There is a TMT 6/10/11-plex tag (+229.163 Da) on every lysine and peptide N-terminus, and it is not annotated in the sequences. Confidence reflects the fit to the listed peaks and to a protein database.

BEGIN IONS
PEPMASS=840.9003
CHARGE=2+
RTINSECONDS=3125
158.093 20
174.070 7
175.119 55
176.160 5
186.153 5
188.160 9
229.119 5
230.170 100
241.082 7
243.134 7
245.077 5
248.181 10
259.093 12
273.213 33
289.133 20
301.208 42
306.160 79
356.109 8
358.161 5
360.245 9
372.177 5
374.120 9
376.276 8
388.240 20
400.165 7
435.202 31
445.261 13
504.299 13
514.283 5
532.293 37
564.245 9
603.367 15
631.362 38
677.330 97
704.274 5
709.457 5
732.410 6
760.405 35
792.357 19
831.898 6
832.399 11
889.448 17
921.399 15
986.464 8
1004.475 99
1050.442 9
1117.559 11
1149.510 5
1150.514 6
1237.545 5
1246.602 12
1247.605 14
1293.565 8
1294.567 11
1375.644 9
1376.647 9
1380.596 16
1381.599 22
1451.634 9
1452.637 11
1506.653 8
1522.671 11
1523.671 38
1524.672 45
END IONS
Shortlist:
* ASGSVEEDIEEMR - 0.99
Formula: C65[13C]4H114N17[15N]O28S; Theoretical neutral mass: 1679.7875 Da; Precursor mass error: -0.9 ppm; Share of listed intensity explained: 85%; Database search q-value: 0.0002; Precursor neutral mass: 1679.786 Da; Residues whose order the peaks leave open: none
Explained peaks: 158.093 [y1-NH3], 175.119 [y1], 229.119 [int(VE)], 230.170 [tag ion], 241.082 [int(EE-H2O)], 243.134 [int(IE)], 245.077 [int(ED)], 259.093 [int(EE)], 273.213 [a1], 289.133 [y2-NH3], 301.208 [b1], 306.160 [y2], 356.109 [int(EED-H2O)], 358.161 [int(VEE)], 360.245 [a2], 372.177 [int(IEE)], 374.120 [int(EED)], 388.240 [b2], 435.202 [y3], 445.261 [b3], 504.299 [a4], 514.283 [b4-H2O], 532.293 [b4], 564.245 [y4], 603.367 [a5], 631.362 [b5], 677.330 [y5], 732.410 [a6], 760.405 [b6], 792.357 [y6], 831.898 [precursor-H2O^2], 832.399 [precursor-H2O^2 M+1], 889.448 [b7], 921.399 [y7], 986.464 [b8-H2O], 1004.475 [b8], 1050.442 [y8], 1117.559 [b9], 1149.510 [y9], 1150.514 [y9 M+1], 1246.602 [b10], 1247.605 [b10 M+1], 1293.565 [y11], 1294.567 [y11 M+1], 1375.644 [b11], 1376.647 [b11 M+1], 1380.596 [y12], 1381.599 [y12 M+1]

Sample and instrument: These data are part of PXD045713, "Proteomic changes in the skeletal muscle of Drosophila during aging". The sample was taken from Drosophila melanogaster. Experimental condition: run type: fraction series; strain: w1118; material: thorax (skeletal muscle), male; mixed conditions: age 1 week and 8 weeks; fraction: 15. Proteins were subjected to digestion with trypsin. For these measurements the instrument was Orbitrap Fusion and fragmentation was done by HCD.